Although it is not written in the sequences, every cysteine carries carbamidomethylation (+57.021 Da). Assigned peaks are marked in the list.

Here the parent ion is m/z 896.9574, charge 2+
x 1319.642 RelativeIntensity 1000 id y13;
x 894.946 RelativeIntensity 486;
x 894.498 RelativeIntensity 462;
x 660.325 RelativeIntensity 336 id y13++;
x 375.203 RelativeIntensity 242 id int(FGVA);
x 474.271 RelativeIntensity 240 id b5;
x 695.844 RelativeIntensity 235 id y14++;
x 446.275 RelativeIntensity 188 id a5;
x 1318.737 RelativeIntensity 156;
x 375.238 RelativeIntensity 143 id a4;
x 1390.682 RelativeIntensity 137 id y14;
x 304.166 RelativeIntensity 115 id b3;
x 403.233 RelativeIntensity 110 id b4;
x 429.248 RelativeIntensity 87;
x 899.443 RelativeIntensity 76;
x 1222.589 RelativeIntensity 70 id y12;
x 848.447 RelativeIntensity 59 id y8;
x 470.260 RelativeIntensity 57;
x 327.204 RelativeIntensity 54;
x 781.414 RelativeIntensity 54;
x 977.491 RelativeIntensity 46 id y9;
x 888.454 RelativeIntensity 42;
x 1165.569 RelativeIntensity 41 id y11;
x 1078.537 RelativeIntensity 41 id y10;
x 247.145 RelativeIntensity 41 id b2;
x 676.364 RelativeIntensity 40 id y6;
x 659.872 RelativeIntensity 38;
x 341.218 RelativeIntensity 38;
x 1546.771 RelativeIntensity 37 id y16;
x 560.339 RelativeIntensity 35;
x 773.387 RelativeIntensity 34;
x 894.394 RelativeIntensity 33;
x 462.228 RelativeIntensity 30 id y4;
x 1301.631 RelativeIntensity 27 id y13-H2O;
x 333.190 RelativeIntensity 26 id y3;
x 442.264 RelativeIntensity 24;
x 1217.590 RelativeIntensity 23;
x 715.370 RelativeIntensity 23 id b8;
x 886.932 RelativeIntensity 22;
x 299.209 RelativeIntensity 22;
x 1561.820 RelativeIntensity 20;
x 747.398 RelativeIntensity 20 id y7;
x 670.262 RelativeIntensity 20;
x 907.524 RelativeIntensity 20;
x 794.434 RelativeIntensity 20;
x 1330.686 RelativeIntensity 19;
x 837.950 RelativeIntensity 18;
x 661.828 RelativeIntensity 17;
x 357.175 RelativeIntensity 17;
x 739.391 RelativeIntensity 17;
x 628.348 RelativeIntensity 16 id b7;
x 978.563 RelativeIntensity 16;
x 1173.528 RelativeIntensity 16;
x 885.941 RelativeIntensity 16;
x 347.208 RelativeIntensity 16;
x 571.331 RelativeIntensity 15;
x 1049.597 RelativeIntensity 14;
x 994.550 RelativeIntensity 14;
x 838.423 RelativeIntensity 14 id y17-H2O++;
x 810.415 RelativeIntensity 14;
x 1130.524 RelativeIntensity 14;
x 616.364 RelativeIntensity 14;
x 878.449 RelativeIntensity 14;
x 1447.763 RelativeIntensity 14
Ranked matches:
1. VFGVAPGSTETATLEASR [99%]
Modifications: none; Elemental formula: C77H125N21O28; Precursor mass error: -0.0 ppm; Share of listed intensity explained: 61%; Bonds covered: 13 of 17; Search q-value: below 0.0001; Order taken from the database: V1-F2, T13-L14, A16-R18

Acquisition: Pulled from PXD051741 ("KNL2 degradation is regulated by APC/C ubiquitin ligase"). The sample comes from Arabidopsis thaliana. Sample conditions: extract: IgG bead affinity purification, in-gel tryptic digest. The peptides come from proteins digested with trypsin. Instrument used: maXis.